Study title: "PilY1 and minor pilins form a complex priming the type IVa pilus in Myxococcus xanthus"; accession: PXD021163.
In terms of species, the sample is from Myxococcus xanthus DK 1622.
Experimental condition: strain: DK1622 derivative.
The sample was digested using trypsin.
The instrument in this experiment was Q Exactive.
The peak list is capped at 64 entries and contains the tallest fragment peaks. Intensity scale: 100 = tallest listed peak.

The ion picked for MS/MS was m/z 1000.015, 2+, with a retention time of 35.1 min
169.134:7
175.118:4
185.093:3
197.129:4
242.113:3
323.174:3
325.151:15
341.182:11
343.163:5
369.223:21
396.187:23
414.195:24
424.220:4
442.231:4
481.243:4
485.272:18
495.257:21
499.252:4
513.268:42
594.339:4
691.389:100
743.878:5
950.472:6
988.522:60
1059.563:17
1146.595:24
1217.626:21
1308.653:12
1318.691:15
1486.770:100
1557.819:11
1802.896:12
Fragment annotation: 169.13 is a2, 175.12 is y1, 185.09 is PS internal, 197.13 is b2, 242.11 is PSG internal, 323.17 is b4-H2O, 341.18 is b4, 343.16 is PSGT internal, 369.22 is y3, 424.22 is b5-H2O, 442.23 is b5, 485.27 is a6, 495.26 is b6-H2O, 499.25 is PATASA internal, 513.27 is b6, 594.34 is y6, 691.39 is y7, 743.88 is y16²⁺, 950.47 is y21²⁺, 988.52 is y10, 1059.56 is y11, 1146.60 is y12, 1217.63 is y13, 1308.65 is b15, 1318.69 is y14, 1486.77 is y16, 1557.82 is y17, 1802.90 is y20
Candidate: VPSGTAPATASAPAEPPGAPPR (firm, 99%)
Mods: none; Theoretical neutral mass: 1998.0171 Da; Share of listed intensity explained: 89%; Bonds covered: 14 of 21; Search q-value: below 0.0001; Protein: Uncharacterized protein (MXAN_1353, Q1DCL3); Precursor neutral mass: 1998.015 Da